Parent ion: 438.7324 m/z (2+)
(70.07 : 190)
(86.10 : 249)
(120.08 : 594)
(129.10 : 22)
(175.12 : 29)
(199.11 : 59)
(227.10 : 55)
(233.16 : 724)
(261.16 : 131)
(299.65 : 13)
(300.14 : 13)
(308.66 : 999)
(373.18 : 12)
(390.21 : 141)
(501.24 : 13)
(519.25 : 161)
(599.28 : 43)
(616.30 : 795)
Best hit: FLPENTR
Conf.: 98%
PTMs: none
Elemental formula: C39H61N11O12
Calculated monoisotopic mass: 875.4501 Da
Precursor mass error: +0.1 ppm
Matched intensity: 99%
Bonds covered: 4 of 6
Source protein: Uncharacterized protein (A0A7M7Q3P4)
Organism: Nasonia vitripennis
Observed mass: 875.450 Da
Stretches of unproven order: F1-L2, N5-T6
Peak assignments: 175.12 (y1), 390.21 (y3), 519.25 (y4), 616.30 (y5), 308.66 (y5^2), 261.16 (b2), 373.18 (y3-17), 501.24 (y4-18), 599.28 (y5-17), 299.65 (y5-18^2), 300.14 (y5-17^2), 233.16 (a2), 199.11 (PE-28 internal), 227.10 (PE internal), 70.07 (immonium P), 86.10 (immonium L/I), 120.08 (immonium F)

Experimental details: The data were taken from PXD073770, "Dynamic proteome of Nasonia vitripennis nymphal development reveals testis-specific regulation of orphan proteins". Taxon: Nasonia vitripennis. Protease: trypsin. Recorded on Q Exactive HF.